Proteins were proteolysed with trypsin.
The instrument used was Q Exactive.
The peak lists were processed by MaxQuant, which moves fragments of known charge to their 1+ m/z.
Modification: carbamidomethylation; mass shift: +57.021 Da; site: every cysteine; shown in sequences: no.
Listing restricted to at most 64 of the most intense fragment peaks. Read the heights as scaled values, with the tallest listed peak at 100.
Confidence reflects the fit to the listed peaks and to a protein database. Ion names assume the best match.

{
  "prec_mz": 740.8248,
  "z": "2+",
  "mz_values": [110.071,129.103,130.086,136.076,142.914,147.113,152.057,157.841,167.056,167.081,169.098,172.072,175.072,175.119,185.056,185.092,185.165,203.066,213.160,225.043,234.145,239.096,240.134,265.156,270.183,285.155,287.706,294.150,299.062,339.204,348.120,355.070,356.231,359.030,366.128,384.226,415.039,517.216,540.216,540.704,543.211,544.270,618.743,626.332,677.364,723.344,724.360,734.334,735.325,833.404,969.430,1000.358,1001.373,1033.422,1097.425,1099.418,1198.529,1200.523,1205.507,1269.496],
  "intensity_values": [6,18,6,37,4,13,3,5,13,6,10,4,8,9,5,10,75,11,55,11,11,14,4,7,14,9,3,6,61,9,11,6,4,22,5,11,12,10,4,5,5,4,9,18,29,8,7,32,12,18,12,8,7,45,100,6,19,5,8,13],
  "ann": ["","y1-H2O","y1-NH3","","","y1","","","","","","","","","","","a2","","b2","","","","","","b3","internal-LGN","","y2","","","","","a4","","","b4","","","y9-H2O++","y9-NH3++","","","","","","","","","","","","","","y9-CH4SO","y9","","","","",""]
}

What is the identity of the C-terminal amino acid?
Residue: lysine (K).

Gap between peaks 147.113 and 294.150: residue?
A gap of 147.037 fits methionine (M) with oxidation, residue mass 147.035.

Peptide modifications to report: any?
Yes, the peptide bears oxidation on M10 and oxidation on M12.

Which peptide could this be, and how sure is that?
- VLGNPSNEDM(+15.99)NM(+15.99)K (prob. 99%)

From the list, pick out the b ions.
b2, b3 and b4.

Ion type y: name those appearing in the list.
y1, y2 and y9.

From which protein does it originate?
Myosin light polypeptide 6 isoform X1 (myl6, F1QWU4), residues 51 to 63.